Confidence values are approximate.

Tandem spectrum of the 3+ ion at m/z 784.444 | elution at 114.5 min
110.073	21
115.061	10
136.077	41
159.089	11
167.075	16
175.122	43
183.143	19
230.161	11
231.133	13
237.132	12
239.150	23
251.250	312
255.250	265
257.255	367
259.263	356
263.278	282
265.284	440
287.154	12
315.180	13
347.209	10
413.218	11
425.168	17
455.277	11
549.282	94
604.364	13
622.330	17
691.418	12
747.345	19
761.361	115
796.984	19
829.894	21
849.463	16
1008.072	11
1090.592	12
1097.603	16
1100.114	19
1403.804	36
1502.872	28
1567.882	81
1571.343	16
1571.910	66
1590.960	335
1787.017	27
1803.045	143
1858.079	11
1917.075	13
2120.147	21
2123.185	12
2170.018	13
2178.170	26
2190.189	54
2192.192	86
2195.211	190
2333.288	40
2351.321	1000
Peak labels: 175.12 (y1 +R) | 622.33 (y6) | 849.46 (y8 +NL) | 1590.96 (y12) | 1803.05 (y14 +PD) | 549.28 (b2 +(tmtpro)-ED) | 761.36 (b4 +PD) | 1403.80 (b7 +PLK(tmtpro)) | 1502.87 (b8 +V) | 1787.02 (b11 +NLG) | 2351.32 (p) | 136.08 (imm(Y))
Proposed sequence: (tmtpro)-EDPDPLK(tmtpro)VNLGVGAYR
Confidence: 90%
Share of listed intensity explained: 39% | Bond coverage: 7 of 15 | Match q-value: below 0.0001 | Protein match: Aspartate aminotransferase (Got1, G3GZZ0) | Residues: 27-42 | Taxon: Cricetulus griseus | Observed mass: 2350.310 Da

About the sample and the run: The sample was obtained from Cricetulus griseus. Recorded for this sample: run type: fraction series; strain: CHO-K1 GS; material: cells; extract: tryptic peptides, high pH reversed-phase fraction; fraction: fraction 3. Protein cleavage by trypsin. Acquired on timsTOF Pro.